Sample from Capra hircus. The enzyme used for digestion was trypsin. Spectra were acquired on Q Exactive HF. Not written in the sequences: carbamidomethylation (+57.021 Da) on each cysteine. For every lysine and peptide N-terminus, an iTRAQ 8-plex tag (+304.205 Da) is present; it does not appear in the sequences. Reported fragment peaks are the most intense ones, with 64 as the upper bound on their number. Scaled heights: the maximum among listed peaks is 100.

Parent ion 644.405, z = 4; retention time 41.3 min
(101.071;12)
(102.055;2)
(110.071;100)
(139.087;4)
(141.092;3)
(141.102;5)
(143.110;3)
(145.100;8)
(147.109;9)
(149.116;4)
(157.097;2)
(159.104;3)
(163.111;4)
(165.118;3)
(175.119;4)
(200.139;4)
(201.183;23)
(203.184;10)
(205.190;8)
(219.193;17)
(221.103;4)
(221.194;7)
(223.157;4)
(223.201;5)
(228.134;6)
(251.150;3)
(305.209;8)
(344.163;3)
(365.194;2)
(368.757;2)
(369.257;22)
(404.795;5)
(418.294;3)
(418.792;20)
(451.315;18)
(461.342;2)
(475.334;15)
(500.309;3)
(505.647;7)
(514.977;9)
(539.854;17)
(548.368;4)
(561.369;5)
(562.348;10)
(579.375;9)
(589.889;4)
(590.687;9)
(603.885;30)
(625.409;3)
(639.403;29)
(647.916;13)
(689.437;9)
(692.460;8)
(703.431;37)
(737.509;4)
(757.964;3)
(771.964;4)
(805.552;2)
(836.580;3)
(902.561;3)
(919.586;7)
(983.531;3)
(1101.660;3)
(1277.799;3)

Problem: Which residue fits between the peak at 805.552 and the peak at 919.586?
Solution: The gap comes to 114.034. The residue that fits is asparagine (N), residue mass 114.043.

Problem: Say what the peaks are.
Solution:
* 101.07 = immonium Q
* 102.06 = immonium E
* 110.07 = immonium H
* 200.14 = internal IN-28
* 228.13 = internal IN
* 251.15 = internal HI
* 305.21 = tag ion
* 365.19 = internal HIN
* 369.26 = b1^2+
* 418.79 = b2^2+
* 451.32 = y1
* 475.33 = b3^2+
* 514.98 = b8^3+
* 539.85 = b4^2+
* 562.35 = y2-17
* 579.38 = y2
* 590.69 = b10^3+
* 603.89 = b5^2+
* 639.40 = b6^2+
* 692.46 = y3
* 703.43 = b7^2+
* 737.51 = b1
* 771.96 = b8^2+
* 805.55 = y4
* 836.58 = b2
* 902.56 = y5-17
* 919.59 = y5
* 1277.80 = b6

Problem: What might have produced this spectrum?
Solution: KVIEQAQHINLLQK (prob. 90%)

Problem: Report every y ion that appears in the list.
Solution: y1, y2, y3, y4 and y5.

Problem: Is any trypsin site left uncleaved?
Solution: Yes, 1: after K1.

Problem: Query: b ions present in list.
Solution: b1, b2, b3, b4, b5, b6, b7, b8 and b10.

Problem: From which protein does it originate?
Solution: Fibrinogen alpha chain (A0A8C2RG60), residues 179 to 192; number of other genes with the same peptide: 2.